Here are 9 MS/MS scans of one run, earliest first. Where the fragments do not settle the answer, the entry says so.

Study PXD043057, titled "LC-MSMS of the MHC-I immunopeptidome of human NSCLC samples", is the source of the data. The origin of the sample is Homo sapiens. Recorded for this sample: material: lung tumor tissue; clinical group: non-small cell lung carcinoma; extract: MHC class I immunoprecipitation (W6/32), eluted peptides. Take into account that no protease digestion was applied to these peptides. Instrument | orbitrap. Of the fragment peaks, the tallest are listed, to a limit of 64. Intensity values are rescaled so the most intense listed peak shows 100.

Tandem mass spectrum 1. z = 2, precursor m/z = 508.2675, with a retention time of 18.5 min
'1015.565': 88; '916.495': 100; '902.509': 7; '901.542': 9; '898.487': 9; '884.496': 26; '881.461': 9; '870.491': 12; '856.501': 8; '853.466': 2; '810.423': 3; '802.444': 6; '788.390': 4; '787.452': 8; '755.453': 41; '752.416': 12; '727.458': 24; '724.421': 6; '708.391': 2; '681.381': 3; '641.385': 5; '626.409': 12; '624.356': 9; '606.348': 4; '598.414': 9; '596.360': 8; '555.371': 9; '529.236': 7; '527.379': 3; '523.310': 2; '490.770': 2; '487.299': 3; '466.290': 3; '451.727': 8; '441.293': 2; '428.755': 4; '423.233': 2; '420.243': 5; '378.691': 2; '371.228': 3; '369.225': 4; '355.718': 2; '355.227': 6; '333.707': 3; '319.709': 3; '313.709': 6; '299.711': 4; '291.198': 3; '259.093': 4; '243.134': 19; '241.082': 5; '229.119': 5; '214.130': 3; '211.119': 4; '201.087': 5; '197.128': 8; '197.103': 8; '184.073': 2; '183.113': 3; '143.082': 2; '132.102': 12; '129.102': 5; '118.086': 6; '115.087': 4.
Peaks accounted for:
mz,ion
132.102,y1
211.119,b2-NH3
243.134,y2-NH3
378.691,b7(2+)
487.299,y4
529.236,b5
788.390,y7
Call: ARADDARQL - toss-up

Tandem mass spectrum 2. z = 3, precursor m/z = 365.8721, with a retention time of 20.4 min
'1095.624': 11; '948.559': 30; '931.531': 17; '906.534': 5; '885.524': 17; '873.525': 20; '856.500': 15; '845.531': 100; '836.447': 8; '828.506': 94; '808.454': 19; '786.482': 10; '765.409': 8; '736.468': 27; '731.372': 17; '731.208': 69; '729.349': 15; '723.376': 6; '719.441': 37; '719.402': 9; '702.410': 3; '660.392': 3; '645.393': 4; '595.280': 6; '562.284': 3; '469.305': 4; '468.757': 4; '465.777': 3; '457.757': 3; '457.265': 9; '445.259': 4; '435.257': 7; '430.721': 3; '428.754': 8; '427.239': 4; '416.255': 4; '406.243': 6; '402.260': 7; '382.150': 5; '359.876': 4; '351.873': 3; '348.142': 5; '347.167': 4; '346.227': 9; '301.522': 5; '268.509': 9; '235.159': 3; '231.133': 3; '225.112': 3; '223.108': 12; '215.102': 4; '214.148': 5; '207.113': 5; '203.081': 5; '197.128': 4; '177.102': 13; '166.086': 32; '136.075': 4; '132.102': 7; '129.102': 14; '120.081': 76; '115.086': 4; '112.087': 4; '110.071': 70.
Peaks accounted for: no assignments
Call: no confident match

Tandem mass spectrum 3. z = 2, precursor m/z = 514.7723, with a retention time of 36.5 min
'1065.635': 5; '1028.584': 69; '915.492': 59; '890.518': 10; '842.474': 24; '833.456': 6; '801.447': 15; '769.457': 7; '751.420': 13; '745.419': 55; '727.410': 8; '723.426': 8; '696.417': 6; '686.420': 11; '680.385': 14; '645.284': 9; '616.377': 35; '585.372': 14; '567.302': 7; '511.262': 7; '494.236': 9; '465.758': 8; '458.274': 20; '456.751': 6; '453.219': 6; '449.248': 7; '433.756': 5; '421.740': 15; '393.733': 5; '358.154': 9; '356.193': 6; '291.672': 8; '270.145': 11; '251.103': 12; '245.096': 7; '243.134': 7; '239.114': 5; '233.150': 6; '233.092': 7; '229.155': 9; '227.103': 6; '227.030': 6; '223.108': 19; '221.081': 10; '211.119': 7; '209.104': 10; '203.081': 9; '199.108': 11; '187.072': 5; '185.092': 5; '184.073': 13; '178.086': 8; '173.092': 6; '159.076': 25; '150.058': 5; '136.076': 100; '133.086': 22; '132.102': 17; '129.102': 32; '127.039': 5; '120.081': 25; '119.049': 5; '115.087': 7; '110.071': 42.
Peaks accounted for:
mz,ion
132.102,y1
159.076,a2
187.072,b2
233.150,y2
421.740,y7(2+)
511.262,int(PEQR)
616.377,y5
727.410,y6-H2O
745.419,y6
842.474,y7
Call: DAPEQRVTL - very likely
Mods: none; Chemical formula: C43H73N13O16; Error: +0.2 ppm; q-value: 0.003; Source protein: Forkhead box protein L1 (FOXL1, Q12952)

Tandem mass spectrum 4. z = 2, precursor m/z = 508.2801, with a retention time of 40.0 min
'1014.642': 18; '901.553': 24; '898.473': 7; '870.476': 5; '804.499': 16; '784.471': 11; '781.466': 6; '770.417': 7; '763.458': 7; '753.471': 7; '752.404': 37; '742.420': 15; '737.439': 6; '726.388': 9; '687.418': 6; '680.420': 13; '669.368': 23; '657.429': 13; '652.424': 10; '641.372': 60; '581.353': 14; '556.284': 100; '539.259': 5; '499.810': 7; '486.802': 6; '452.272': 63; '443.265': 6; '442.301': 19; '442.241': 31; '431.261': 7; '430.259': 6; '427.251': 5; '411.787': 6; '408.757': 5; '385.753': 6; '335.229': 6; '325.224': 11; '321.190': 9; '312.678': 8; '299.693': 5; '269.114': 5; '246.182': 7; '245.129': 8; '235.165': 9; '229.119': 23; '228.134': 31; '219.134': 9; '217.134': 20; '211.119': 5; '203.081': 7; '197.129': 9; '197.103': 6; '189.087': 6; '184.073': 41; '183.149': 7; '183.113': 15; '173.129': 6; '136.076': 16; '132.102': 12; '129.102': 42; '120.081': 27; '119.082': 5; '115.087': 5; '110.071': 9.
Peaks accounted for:
mz,ion
197.103,b2-NH3
228.134,y2-H2O
229.119,y2-NH3
442.241,b4
539.259,b5-NH3
556.284,b5
641.372,a6
669.368,b6
742.420,a7
752.404,b7-H2O
770.417,b7
870.476,a8
898.473,b8
Call: GRLDNITQV - very likely
Mods: none; Chemical formula: C42H74N14O15; Error: -0.2 ppm; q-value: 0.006; Source protein: Sestrin-3 (SESN3, P58005)

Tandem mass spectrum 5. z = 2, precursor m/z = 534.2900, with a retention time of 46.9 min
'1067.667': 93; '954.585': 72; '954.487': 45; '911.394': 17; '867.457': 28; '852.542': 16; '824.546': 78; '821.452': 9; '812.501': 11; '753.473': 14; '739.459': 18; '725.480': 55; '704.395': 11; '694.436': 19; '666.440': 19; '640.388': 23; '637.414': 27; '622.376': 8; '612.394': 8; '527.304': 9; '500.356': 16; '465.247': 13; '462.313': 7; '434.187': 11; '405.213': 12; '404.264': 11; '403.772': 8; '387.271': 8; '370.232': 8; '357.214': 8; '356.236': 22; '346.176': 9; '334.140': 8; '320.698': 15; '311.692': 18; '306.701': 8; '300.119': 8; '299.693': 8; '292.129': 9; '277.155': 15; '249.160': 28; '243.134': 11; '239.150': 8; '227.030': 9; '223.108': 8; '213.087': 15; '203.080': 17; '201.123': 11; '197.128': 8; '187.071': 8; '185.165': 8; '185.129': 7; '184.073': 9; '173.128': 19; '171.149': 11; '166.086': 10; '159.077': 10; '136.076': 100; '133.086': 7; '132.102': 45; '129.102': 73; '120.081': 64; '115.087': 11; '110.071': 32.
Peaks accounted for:
mz,ion
132.102,y1
136.076,Y immonium
173.128,a2
201.123,b2
346.176,b3-H2O
704.395,y6
867.457,y7
954.487,y8
Call: LSYLRESSL - likely

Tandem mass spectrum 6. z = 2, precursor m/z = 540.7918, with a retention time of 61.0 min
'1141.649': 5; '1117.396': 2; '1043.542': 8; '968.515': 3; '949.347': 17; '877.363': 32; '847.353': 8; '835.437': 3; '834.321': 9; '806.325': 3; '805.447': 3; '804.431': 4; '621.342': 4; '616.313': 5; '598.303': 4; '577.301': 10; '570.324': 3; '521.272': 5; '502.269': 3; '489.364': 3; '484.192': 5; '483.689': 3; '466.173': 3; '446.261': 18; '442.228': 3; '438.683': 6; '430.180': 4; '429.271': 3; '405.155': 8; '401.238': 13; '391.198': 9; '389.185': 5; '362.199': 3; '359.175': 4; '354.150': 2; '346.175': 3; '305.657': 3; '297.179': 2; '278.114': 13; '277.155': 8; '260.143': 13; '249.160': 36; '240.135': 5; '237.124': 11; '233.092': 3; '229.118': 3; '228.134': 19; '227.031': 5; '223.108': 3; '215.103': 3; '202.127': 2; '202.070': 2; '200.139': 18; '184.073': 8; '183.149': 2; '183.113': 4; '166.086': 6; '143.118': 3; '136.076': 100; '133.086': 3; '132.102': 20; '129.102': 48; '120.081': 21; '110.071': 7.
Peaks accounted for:
mz,ion
132.102,y1
136.076,Y immonium
249.160,a2
277.155,b2
359.175,int(NIM)
389.185,int(MKE)
391.198,b3
446.261,y4
502.269,int(IMKE)
577.301,y5
804.431,y7
Call: LYNIMKEGL - likely

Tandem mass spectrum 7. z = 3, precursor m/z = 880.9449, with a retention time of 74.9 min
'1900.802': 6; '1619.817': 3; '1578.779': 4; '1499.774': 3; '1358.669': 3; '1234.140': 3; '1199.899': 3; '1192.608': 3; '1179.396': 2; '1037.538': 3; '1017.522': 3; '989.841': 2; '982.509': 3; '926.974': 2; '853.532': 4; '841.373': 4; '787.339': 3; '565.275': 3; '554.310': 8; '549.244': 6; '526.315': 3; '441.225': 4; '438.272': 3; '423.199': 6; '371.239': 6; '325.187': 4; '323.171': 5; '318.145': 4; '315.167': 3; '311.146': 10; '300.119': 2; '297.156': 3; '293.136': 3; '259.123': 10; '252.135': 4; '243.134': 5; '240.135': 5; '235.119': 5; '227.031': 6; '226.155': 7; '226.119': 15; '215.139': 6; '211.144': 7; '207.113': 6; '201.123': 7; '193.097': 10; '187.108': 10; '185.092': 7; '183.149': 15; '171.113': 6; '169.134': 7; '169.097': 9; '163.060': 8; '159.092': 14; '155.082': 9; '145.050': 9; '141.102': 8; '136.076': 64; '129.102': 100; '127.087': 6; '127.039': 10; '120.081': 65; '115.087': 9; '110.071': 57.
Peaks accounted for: no assignments
Call: none found

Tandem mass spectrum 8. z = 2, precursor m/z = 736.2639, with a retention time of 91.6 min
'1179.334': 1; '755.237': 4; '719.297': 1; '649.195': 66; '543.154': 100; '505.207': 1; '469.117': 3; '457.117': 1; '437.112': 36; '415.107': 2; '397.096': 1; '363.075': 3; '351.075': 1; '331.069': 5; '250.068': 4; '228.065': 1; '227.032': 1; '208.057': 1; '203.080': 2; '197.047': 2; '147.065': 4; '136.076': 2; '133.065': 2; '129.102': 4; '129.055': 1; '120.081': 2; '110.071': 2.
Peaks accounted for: no assignments
Call: not identified

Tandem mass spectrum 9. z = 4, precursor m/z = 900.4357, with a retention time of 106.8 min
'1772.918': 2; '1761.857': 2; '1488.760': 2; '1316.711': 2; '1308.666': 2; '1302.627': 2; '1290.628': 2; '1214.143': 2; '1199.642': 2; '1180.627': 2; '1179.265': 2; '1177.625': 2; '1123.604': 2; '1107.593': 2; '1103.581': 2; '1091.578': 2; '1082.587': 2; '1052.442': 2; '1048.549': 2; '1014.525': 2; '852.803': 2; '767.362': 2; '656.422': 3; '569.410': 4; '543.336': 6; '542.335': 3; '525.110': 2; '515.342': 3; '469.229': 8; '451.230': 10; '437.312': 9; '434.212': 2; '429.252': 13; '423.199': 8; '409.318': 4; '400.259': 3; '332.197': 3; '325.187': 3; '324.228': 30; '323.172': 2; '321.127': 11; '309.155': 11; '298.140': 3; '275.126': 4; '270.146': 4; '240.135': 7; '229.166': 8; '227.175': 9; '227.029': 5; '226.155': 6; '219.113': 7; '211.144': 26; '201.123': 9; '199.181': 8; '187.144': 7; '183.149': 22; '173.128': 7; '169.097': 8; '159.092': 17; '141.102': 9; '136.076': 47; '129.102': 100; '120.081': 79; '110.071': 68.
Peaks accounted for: no assignments
Call: none found